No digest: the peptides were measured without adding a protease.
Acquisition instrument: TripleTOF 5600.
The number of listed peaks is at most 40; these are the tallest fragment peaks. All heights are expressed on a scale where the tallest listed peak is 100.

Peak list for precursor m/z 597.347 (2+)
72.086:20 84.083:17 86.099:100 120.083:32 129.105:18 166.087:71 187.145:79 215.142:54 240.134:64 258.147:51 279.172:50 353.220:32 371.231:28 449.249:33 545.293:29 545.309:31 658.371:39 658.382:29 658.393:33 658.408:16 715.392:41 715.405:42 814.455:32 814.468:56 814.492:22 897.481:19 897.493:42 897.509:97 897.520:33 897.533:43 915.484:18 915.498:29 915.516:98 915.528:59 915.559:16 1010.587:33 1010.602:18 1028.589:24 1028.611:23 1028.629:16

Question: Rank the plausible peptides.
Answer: KESSIIGVTLF
Probability: 99%

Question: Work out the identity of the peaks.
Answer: 86.099 = immonium L/I, 120.083 = immonium F, 166.087 = y_1, 240.134 = b_2-H2O, 258.147 = b_2, 279.172 = y_2, 371.231 = SIIG internal, 449.249 = b_9-H2O++, 545.293 = b_5, 658.382 = b_6, 715.392 = b_7, 814.468 = b_8, 897.509 = b_9-H2O, 915.516 = b_9, 1010.587 = b_10-H2O, 1028.589 = b_10